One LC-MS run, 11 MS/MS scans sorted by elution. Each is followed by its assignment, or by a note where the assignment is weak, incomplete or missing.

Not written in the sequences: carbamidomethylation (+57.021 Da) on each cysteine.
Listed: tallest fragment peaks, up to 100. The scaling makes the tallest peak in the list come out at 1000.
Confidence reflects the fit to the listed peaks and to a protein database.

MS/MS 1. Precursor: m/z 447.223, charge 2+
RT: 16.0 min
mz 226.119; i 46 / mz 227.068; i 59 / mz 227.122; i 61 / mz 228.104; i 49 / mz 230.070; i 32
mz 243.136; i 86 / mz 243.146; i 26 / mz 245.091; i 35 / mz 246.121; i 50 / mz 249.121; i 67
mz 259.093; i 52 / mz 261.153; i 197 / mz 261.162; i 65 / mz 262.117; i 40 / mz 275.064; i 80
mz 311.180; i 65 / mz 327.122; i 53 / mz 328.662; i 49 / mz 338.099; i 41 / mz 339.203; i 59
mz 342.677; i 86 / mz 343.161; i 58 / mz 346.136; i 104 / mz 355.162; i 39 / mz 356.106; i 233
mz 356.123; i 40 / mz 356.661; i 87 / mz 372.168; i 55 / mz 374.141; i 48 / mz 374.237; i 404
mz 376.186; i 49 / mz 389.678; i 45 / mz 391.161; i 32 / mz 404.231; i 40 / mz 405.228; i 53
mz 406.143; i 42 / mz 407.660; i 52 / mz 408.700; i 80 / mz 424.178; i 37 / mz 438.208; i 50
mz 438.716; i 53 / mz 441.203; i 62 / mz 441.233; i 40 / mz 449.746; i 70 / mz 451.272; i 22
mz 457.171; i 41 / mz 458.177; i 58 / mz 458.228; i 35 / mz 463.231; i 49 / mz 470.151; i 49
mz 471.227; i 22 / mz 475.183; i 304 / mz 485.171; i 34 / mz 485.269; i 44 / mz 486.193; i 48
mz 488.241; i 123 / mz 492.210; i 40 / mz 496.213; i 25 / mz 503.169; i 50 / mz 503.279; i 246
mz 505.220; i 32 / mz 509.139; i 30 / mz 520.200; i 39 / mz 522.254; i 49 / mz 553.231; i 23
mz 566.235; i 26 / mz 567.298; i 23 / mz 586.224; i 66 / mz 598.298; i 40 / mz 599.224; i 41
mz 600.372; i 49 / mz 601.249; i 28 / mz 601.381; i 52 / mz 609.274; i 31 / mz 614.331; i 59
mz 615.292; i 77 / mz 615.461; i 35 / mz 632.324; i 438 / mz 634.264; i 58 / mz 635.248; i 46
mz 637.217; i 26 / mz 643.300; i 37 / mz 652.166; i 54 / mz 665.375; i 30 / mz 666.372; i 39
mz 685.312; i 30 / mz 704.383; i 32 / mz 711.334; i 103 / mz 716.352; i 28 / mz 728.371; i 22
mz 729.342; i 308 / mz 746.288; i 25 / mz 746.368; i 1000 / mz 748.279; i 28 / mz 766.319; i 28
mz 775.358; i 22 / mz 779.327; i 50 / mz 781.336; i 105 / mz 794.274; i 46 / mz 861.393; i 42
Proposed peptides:
* FNEELNK: 98%
Modifications: none | Monoisotopic mass: 892.4290 Da | Cleavages seen: 5 of 6 | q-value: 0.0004 | Protein match: DUF4369 domain-containing protein (SAMN05444388_107100, A0A1M5QN41) | Precursor neutral mass: 892.431 Da | Stretches of unproven order: N6-K7
Annotated peaks: 746.368 (y6) | 632.324 (y5) | 374.237 (y3) | 729.342 (y6-NH3) | 503.279 (y4) | 261.153 (y2) | 243.136 (y4-H2O^2+) | 615.292 (y5-NH3) | 259.093 (internal-EE) | 438.208 (parent-H2O^2+) | 503.169 (b4-NH3) | 485.269 (y4-H2O) | 262.117 (b2) | 520.200 (b4) | 245.091 (b2-NH3) | 391.161 (b3) | 243.146 (y2-H2O)

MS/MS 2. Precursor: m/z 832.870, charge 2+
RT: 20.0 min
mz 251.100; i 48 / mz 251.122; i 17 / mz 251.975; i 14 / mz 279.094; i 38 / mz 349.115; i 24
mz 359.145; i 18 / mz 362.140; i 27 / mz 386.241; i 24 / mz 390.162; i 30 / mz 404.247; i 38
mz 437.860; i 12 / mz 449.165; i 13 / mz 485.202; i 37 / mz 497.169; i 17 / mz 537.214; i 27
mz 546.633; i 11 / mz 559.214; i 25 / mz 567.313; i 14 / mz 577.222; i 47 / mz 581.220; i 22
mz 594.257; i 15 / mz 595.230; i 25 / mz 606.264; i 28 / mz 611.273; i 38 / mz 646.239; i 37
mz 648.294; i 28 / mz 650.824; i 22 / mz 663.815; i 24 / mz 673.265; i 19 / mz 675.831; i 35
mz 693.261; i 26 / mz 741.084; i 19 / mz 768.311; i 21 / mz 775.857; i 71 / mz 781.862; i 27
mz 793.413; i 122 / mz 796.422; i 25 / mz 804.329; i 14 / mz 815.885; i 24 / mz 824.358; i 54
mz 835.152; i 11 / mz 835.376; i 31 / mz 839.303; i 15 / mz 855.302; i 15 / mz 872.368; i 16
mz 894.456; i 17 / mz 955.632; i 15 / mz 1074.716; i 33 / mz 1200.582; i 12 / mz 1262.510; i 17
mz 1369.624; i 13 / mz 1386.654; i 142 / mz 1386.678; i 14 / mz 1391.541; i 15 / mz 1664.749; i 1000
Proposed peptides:
* DYSTQNYPEYEKK: 90%
Modifications: none | Monoisotopic mass: 1663.7366 Da | Cleavages seen: 5 of 12 | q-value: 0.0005 | Protein match: Protease-4 (SAMN05444388_101194, A0A1M5G010) | Precursor neutral mass: 1663.725 Da | Stretches of unproven order: D1-Y2, S3-Q5, N6-Y7, P8-E9, E11-K13
Annotated peaks: 1386.654 (y11) | 793.413 (y6) | 824.358 (parent-NH3^2+) | 251.100 (a2) | 577.222 (b5-H2O) | 404.247 (y3) | 279.094 (b2) | 390.162 (internal-YPE) | 595.230 (b5) | 386.241 (y3-H2O) | 855.302 (b7-NH3) | 567.313 (y4) | 449.165 (b4-H2O) | 1369.624 (y11-NH3)

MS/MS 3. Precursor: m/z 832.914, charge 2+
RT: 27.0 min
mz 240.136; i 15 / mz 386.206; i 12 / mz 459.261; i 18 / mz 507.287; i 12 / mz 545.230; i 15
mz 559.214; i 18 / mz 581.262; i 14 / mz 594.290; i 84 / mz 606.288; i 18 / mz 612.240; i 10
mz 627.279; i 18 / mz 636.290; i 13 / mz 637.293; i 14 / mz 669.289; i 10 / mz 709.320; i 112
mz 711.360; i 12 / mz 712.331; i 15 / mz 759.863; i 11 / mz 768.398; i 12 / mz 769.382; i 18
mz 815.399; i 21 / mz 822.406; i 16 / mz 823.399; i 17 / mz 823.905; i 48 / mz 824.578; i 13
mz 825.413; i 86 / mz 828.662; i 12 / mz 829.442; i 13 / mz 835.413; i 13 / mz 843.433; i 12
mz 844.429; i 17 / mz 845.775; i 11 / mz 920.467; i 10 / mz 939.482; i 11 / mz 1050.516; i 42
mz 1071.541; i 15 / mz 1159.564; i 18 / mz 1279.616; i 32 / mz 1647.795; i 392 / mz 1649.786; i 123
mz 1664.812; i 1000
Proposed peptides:
* FDTTLPDFLQDQPK: 55%
* other: 45%
Precursor neutral mass: 1663.813 Da
Annotated peaks: 1664.812 (parent) | 823.905 (parent-H2O^2+) | 1050.516 (b9) | 711.360 (y6-NH3)

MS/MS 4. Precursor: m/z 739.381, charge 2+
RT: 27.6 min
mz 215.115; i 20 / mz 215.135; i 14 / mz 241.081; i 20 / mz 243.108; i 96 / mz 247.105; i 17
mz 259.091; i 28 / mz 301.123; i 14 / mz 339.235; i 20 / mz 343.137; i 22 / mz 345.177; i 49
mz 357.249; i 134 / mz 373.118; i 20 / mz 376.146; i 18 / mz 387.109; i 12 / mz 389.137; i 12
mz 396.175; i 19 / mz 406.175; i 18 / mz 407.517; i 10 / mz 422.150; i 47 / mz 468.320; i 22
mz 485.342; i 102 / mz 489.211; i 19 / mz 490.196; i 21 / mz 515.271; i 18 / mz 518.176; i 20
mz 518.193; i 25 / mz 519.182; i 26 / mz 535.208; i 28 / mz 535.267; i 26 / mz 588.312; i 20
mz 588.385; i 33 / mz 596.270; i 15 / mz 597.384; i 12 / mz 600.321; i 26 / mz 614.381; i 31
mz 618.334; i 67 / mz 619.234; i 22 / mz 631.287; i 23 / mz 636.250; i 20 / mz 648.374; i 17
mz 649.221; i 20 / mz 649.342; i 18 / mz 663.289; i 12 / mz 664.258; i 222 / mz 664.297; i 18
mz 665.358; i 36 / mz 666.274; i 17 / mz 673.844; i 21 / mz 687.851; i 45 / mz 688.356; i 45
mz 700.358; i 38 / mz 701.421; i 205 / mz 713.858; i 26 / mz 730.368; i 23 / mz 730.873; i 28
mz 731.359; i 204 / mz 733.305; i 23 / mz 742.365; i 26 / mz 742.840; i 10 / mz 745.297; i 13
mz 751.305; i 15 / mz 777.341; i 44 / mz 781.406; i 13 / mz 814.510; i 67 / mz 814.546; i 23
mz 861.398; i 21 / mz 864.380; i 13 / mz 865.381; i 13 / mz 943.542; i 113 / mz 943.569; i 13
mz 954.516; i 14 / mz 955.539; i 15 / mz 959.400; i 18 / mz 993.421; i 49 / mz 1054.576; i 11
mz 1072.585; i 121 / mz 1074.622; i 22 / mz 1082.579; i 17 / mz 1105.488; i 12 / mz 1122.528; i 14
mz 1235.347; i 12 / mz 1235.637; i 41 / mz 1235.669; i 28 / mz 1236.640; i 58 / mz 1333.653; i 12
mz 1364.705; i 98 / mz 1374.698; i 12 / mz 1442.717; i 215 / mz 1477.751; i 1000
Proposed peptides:
* NQYEEISEKPLK: 99%
Modifications: none | Monoisotopic mass: 1476.7460 Da | Cleavages seen: 8 of 11 | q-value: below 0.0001 | Protein match: 4-hydroxythreonine-4-phosphate dehydrogenase (SAMN05444388_111148, A0A1M5TIW6) | Precursor neutral mass: 1476.747 Da | Stretches of unproven order: N1-Q2, P10-K12
Annotated peaks: 1477.751 (parent) | 664.258 (b5) | 701.421 (y6) | 357.249 (y3) | 1072.585 (y9) | 943.542 (y8) | 485.342 (y4) | 243.108 (b2) | 618.334 (y10^2+) | 814.510 (y7) | 1236.640 (y10 isotope) | 993.421 (b8) | 345.177 (internal-SEK) | 777.341 (b6) | 1235.637 (y10) | 614.381 (y5) | 730.873 (parent-NH3^2+) | 535.208 (b4) | 518.193 (b4-NH3) | 730.368 (parent-H2O^2+) | 468.320 (y4-NH3) | 673.844 (y11-NH3^2+) | 215.115 (a2) | 406.175 (b3) | 864.380 (b7) | 865.381 (b7 isotope) | 1054.576 (y9-H2O)

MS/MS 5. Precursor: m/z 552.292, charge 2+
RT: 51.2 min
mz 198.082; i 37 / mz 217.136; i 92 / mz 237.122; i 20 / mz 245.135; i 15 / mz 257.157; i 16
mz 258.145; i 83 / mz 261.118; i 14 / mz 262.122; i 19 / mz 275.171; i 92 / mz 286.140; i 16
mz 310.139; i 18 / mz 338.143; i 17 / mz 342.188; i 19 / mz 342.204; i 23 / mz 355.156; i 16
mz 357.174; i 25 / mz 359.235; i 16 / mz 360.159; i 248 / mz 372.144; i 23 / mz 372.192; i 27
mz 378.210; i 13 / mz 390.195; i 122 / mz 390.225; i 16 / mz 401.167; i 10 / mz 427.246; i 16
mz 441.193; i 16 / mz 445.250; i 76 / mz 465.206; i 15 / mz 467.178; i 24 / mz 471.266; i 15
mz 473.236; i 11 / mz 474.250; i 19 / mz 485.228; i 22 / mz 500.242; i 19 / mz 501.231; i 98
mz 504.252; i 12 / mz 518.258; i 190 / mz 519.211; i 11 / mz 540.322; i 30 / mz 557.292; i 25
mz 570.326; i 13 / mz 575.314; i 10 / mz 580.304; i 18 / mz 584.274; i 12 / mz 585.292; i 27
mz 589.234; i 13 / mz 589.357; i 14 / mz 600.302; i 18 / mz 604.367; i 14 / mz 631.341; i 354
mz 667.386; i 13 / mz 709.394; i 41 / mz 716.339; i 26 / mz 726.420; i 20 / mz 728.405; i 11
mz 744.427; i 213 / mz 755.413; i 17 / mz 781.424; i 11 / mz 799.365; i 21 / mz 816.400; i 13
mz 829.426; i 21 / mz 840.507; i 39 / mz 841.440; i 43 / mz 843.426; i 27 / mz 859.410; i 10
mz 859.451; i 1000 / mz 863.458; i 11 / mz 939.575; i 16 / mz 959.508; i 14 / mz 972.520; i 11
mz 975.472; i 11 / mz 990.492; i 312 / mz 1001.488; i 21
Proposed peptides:
* IMDILQDQK: 99%
Modifications: none | Monoisotopic mass: 1102.5692 Da | Cleavages seen: 7 of 8 | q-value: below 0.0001 | Precursor neutral mass: 1102.569 Da | Stretches of unproven order: Q8-K9
Annotated peaks: 859.451 (y7) | 631.341 (y5) | 990.492 (y8) | 360.159 (b3) | 744.427 (y6) | 518.258 (y4) | 390.195 (y3) | 501.231 (y4-NH3) | 217.136 (a2) | 275.171 (y2) | 258.145 (y2-NH3) | 841.440 (y7-H2O) | 372.192 (y3-H2O) | 342.204 (internal-DIL) | 726.420 (y6-H2O) | 500.242 (y4-H2O) | 245.135 (b2)

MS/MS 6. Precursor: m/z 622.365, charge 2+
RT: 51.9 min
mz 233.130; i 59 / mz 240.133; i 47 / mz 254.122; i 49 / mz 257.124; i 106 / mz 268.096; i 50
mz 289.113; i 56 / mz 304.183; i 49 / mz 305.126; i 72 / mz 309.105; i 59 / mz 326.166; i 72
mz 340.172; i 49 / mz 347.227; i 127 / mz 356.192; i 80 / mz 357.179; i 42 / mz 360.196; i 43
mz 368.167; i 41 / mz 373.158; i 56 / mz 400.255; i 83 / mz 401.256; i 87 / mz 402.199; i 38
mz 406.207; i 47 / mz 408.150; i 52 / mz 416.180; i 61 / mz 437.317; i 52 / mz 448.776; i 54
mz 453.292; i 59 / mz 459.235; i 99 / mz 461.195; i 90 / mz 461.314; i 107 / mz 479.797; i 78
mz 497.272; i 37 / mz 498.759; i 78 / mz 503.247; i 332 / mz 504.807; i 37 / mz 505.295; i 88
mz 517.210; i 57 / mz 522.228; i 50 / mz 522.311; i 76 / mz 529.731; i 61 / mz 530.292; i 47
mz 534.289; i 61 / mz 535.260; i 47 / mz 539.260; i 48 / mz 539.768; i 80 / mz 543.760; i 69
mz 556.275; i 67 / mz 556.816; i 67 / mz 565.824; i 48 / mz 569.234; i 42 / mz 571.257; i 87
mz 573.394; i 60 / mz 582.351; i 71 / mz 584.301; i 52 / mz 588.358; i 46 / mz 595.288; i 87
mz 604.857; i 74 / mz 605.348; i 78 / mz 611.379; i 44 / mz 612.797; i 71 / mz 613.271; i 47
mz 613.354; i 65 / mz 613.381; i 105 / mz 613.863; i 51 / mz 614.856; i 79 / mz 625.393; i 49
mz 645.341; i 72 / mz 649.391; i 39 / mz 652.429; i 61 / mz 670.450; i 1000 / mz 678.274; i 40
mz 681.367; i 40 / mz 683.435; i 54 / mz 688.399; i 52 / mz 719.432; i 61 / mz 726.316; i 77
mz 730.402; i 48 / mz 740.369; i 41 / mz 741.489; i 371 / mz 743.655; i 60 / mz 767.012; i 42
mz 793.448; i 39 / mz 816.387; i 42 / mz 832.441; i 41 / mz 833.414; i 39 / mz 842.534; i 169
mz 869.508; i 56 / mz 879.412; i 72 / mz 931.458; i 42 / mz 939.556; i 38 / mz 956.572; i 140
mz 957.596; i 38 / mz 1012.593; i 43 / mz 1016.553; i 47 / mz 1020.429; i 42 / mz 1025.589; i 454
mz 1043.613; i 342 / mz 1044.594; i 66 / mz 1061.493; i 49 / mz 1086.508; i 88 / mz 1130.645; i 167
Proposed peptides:
* LSSNTAPILLSK: 99%
Modifications: none | Monoisotopic mass: 1242.7184 Da | Cleavages seen: 8 of 11 | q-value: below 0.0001 | Protein match: Hypothetical lipoprotein (Fjoh_0174, A5FNL0) | Precursor neutral mass: 1242.715 Da | Stretches of unproven order: L10-K12
Annotated peaks: 670.450 (y6) | 1025.589 (y10-H2O) | 741.489 (y7) | 1043.613 (y10) | 503.247 (b5) | 842.534 (y8) | 1130.645 (y11) | 956.572 (y9) | 347.227 (y3) | 522.311 (y10^2+) | 556.275 (b6-H2O) | 556.816 (y11-H2O^2+) | 613.354 (parent-H2O^2+) | 573.394 (y5) | 289.113 (internal-SSN) | 613.863 (parent-NH3^2+) | 565.824 (y11^2+) | 402.199 (b4) | 939.556 (y9-NH3)

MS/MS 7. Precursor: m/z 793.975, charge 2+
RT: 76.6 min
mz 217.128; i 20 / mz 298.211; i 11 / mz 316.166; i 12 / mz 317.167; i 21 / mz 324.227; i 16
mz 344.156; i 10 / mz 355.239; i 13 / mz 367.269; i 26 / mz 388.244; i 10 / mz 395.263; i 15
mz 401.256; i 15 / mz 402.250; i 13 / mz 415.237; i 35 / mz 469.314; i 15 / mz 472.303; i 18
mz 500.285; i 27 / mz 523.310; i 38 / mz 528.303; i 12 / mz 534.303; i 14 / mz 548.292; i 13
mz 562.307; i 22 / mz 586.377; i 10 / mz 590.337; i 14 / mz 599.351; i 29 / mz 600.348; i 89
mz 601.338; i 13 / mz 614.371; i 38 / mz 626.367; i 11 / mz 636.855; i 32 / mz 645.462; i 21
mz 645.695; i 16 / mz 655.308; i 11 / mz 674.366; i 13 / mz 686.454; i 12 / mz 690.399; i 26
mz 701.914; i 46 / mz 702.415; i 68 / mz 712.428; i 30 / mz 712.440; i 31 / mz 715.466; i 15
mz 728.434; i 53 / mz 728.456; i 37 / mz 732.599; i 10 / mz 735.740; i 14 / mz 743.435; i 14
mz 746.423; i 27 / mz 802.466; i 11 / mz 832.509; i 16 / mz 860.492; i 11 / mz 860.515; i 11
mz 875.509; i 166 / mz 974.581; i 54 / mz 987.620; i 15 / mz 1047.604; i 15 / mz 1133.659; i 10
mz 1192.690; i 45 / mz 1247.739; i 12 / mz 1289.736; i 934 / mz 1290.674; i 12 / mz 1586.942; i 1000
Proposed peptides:
* LAIPFAVFKPTGLGR: 99%
Modifications: none | Monoisotopic mass: 1585.9344 Da | Cleavages seen: 9 of 14 | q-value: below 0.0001 | Precursor neutral mass: 1585.935 Da | Stretches of unproven order: L1-A2, P10-T11, G12-R15
Annotated peaks: 1586.942 (parent) | 1289.736 (y12) | 875.509 (y8) | 600.348 (y6) | 702.415 (y13^2+ isotope) | 974.581 (y9) | 728.434 (y7) | 701.914 (y13^2+) | 1192.690 (y11) | 523.310 (y10^2+) | 415.237 (internal-PFAV) | 636.855 (y12-NH3^2+) | 712.440 (b7) | 690.399 (internal-PFAVFK) | 367.269 (a4) | 395.263 (b4) | 987.620 (b9) | 402.250 (y4) | 316.166 (internal-PFA) | 298.211 (b3)

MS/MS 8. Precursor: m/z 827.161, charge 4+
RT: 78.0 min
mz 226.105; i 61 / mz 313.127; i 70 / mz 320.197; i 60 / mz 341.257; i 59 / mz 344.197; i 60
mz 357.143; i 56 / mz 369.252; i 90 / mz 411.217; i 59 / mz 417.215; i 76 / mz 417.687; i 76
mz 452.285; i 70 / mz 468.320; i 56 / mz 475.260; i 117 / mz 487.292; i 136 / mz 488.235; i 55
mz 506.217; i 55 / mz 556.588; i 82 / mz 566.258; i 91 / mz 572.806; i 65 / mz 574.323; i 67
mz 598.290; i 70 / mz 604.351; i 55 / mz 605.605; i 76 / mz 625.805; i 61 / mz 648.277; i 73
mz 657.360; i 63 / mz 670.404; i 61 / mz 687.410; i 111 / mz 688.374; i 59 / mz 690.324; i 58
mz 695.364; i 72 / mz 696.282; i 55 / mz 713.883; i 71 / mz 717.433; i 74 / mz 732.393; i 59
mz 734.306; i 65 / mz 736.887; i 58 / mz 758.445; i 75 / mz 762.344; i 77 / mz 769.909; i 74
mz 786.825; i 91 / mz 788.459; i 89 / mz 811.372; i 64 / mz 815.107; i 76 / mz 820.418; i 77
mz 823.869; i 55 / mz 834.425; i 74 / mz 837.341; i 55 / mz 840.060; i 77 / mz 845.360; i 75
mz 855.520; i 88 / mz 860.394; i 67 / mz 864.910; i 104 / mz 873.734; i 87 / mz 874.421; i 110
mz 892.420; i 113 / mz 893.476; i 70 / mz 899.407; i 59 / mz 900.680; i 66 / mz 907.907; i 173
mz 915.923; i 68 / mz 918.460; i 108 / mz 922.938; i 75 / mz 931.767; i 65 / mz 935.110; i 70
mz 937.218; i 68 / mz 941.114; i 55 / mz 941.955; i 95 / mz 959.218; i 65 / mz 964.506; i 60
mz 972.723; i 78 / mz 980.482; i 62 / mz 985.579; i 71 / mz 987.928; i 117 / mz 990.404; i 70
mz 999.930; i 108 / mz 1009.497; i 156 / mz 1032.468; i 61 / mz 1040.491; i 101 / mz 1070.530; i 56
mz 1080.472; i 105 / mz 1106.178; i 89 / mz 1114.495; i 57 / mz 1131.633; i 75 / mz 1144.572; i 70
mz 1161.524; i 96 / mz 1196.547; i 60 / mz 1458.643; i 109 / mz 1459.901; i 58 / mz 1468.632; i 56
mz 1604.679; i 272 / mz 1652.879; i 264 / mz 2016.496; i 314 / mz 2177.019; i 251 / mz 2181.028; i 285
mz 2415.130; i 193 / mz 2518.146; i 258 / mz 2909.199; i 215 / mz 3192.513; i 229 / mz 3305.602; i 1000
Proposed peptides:
* LPYITVTPVFSICPIHGYLDGEHEYCPK: 90%
Modifications: only the fixed ones | Monoisotopic mass: 3304.5937 Da | Cleavages seen: 10 of 27 | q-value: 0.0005 | Protein match: Anaerobic ribonucleoside-triphosphate reductase (Fjoh_4058, A5FCK4) | Precursor neutral mass: 3304.615 Da | Stretches of unproven order: P2-I4, T5-V6, P8-V9, S11-I12, P14-I15, G17-K28
Annotated peaks: 3305.602 (parent) | 1604.679 (y13) | 2518.146 (y21) | 3192.513 (y27) | 907.907 (y15^2+) | 487.292 (b4) | 987.928 (y16^2+) | 687.410 (b6) | 1161.524 (y19^2+) | 788.459 (b7) | 873.734 (y22^3+) | 840.060 (y21^3+) | 605.605 (y15^3+) | 1131.633 (b10) | 734.306 (y12^2+) | 899.407 (y15-NH3^2+)

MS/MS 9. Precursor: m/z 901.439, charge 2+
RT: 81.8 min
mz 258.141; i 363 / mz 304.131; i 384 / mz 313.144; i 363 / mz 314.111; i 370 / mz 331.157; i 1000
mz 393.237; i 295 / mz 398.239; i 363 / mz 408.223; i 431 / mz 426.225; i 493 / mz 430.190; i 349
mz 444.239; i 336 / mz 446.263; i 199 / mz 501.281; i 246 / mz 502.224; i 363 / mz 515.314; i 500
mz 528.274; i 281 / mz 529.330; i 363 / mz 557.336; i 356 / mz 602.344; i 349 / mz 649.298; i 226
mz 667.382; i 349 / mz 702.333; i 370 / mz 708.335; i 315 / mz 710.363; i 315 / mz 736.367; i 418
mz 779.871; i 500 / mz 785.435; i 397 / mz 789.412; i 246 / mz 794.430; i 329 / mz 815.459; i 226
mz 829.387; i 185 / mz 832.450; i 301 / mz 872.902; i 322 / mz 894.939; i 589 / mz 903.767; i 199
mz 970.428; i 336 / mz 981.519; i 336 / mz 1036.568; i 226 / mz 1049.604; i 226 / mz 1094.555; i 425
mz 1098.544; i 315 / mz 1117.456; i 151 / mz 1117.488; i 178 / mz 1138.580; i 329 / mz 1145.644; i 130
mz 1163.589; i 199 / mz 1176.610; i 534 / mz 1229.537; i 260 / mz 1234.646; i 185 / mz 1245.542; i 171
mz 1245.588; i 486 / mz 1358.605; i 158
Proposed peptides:
* SVGSLIQFFDSDDLMK: 90%
Modifications: none | Monoisotopic mass: 1800.8604 Da | Cleavages seen: 7 of 15 | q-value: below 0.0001 | Protein match: Candidate beta-glycosyltransferase Glycosyltransferase family 2 (Fjoh_0314, A5FN65) | Precursor neutral mass: 1800.863 Da | Stretches of unproven order: S1-G3, F9-D10, S11-K16
Annotated peaks: 331.157 (b4) | 779.871 (y13^2+) | 1094.555 (b10) | 736.367 (y12^2+) | 529.330 (a6) | 557.336 (b6) | 667.382 (b7-H2O) | 444.239 (b5) | 970.428 (y8) | 708.335 (y6) | 832.450 (b8) | 1163.589 (b11-H2O) | 1117.488 (y9) | 1245.542 (y10) | 1358.605 (y11)

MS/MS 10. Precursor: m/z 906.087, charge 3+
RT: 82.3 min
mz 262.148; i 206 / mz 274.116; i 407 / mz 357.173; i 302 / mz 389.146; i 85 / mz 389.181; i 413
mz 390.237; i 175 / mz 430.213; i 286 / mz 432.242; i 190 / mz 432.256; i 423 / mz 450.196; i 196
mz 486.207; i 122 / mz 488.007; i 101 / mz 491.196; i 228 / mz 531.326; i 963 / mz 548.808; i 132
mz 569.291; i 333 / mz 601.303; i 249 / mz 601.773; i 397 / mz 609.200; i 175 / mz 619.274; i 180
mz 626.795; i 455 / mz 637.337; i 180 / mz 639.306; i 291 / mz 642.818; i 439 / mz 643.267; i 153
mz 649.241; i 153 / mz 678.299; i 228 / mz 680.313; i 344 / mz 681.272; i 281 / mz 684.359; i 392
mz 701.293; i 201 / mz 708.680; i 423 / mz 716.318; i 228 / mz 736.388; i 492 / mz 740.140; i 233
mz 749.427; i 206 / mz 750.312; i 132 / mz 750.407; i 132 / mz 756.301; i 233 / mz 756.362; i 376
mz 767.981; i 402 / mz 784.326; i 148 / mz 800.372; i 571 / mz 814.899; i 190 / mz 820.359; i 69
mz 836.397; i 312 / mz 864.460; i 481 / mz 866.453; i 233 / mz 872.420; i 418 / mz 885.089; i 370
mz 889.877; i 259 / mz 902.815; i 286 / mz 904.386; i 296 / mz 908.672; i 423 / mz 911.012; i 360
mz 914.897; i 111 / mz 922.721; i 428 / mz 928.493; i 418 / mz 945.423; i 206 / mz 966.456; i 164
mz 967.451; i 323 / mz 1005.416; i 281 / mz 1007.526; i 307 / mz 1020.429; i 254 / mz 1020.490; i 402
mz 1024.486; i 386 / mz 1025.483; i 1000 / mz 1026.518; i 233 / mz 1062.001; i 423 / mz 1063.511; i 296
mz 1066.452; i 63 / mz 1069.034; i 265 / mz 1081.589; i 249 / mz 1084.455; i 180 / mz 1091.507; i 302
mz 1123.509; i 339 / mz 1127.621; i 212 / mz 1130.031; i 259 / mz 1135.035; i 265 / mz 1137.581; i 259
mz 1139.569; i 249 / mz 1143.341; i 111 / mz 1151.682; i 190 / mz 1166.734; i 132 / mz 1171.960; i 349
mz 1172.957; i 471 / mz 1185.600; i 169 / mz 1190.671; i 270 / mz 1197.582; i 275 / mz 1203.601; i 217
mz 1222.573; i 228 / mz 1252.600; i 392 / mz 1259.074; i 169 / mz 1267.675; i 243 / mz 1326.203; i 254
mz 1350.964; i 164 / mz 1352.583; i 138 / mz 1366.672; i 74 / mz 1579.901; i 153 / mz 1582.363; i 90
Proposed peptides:
* SLQEGYGEVQEMIDICDFAVGLSR: 90%
Modifications: only the fixed ones | Monoisotopic mass: 2715.2520 Da | Cleavages seen: 11 of 23 | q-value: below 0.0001 | Precursor neutral mass: 2715.239 Da | Stretches of unproven order: S1-E4, G5-Y6, G7-Q10, E11-I13, F18-A19, G21-L22, S23-R24
Annotated peaks: 531.326 (y5) | 864.460 (y8) | 626.795 (y11^2+) | 432.256 (y4) | 1252.600 (y11) | 1024.486 (y9) | 569.291 (y10^2+) | 1091.507 (b10) | 1063.511 (a10) | 1130.031 (y20^2+) | 1137.581 (y10) | 678.299 (b6) | 262.148 (y2) | 749.427 (y7) | 945.423 (b9-H2O)

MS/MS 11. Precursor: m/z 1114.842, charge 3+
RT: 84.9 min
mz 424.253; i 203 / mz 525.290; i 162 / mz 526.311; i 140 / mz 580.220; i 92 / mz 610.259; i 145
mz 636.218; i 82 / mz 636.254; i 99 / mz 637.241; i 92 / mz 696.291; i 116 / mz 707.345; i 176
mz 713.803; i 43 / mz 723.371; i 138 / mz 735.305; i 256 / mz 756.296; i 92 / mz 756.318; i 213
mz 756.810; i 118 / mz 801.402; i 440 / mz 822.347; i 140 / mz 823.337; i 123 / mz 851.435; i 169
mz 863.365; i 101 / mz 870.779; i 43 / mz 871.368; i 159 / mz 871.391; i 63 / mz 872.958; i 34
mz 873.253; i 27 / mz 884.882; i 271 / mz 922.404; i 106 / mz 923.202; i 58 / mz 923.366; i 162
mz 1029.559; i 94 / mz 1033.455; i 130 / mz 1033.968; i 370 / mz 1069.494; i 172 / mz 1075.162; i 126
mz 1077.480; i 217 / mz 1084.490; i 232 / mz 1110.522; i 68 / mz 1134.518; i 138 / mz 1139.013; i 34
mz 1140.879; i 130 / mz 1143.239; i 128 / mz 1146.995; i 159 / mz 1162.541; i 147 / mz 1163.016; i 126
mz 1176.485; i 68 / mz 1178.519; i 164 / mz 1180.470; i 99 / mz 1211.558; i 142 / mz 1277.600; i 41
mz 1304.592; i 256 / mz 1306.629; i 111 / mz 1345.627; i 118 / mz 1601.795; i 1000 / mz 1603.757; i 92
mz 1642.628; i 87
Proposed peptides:
* TGTTQNQSDGWFMGMVPNLVTGVWVGCEDR: 60%
* other: 40%
Precursor neutral mass: 3341.504 Da
Annotated peaks: 1601.795 (y14) | 801.402 (y14^2+) | 735.305 (y6) | 1077.480 (y9) | 424.253 (internal-VPNL) | 1178.519 (y10) | 1176.485 (b11) | 1277.600 (y11)

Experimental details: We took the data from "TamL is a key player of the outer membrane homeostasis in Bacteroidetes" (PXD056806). Derived from Flavobacterium johnsoniae. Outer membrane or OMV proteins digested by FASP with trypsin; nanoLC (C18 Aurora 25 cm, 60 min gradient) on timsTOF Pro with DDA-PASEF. The sample: medium: CYE medium. Peptides were generated by digestion with trypsin. The instrument used was timsTOF Pro.